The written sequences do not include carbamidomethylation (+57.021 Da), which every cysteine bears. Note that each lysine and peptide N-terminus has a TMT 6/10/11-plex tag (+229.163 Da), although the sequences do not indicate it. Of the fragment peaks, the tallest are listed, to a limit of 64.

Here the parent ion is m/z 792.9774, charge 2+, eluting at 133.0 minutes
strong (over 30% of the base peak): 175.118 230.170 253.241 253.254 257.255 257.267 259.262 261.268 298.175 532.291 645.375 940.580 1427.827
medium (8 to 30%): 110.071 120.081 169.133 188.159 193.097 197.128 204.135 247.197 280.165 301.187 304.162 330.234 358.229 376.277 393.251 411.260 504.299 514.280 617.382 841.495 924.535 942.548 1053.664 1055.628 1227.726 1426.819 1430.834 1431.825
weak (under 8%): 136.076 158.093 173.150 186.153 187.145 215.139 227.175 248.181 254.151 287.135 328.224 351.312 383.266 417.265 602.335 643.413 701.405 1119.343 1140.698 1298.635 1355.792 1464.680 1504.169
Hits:
* QSSIPVTIIIER (99%)
PTMs: only the fixed ones
Theoretical neutral mass: 1583.9449 Da
Error: -3.0 ppm
Cleavages seen: 9 of 11
From protein: Protocadherin Fat 4 (MGAL_10B040811, A0A8B6CNR6)
Taxon: Mytilus galloprovincialis
Measured neutral mass: 1583.940 Da
Stretches of unproven order: P5-V6
Fragment assignments: 158.093 -> y1-NH3, 175.118 -> y1, 230.170 -> intact tag, 280.165 -> int SIP-H2O, 287.135 -> y2-NH3, 298.175 -> int SIP, 304.162 -> y2, 328.224 -> int TII, 330.234 -> a1, 358.229 -> b1, 411.260 -> int IPVT, 417.265 -> a2, 504.299 -> a3, 514.280 -> b3-H2O, 532.291 -> b3, 617.382 -> a4, 643.413 -> y5, 645.375 -> b4, 841.495 -> b6, 924.535 -> b7-H2O, 940.580 -> y8, 942.548 -> b7, 1053.664 -> y9, 1055.628 -> b8, 1140.698 -> y10, 1227.726 -> y11

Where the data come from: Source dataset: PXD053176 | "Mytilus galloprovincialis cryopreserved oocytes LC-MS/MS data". The sample material stems from Mytilus galloprovincialis. The sample: material: oocytes; multiplexed conditions: seawater control, DMSO 1.5 M, ethylene glycol 1.5 M, each cryoprotectant with flash freezing or monitored slow freezing; fraction: 5. Proteins were proteolysed with trypsin. MS instrument: LTQ Orbitrap Elite.